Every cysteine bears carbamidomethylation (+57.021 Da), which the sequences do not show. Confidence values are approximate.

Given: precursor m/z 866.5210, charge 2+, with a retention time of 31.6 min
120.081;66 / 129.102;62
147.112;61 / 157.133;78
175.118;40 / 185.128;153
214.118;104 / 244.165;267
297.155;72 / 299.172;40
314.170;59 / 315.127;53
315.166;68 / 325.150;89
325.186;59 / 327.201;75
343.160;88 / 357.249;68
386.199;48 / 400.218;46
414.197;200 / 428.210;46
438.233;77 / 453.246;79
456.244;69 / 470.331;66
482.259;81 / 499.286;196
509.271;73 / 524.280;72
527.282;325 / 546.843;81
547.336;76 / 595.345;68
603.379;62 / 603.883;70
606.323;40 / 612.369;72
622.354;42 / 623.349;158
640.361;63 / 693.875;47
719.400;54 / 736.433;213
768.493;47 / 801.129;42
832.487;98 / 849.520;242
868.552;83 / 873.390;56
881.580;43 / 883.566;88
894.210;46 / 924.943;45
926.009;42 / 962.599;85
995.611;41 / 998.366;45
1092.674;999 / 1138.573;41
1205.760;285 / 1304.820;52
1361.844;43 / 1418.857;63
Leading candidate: IAQ(+0.98)GGVLPNIQAVLLPK, 0.99
Precursor error: -1.2 ppm
Backbone bonds with an ion: 13 of 16
Measured neutral mass: 1731.027 Da
Order not fixed by the main ion series: I1-A2, Q11-V13
Assigned peaks:
129.10  y1-H2O
147.11  y1
157.13  a2
185.13  b2
214.12  int(GGV)
244.17  y2
299.17  int(QAV)
314.17  b3
315.13  int(AQ(+0.98)GG)
325.19  int(LPN)
327.20  int(GGVL)
343.16  int(Q(+0.98)GGV)
357.25  y3
400.22  a5
428.21  b5
453.25  int(PNIQ)
470.33  y4
499.29  a6
509.27  b6-H2O
524.28  int(PNIQA)
527.28  b6
546.84  y10++
603.38  y11++
603.88  y11++ isotope
612.37  a7
622.35  b7-H2O
623.35  int(PNIQAV)
640.36  b7
719.40  b8-H2O
768.49  y7
881.58  y8
995.61  y9
1092.67  y10
1205.76  y11
1304.82  y12
1361.84  y13
1418.86  y14

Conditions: Sample origin: Homo sapiens. Sample conditions: run type: fraction series; strain: HEK293; material: cells; fraction: 22. Fragmentation was carried out by HCD.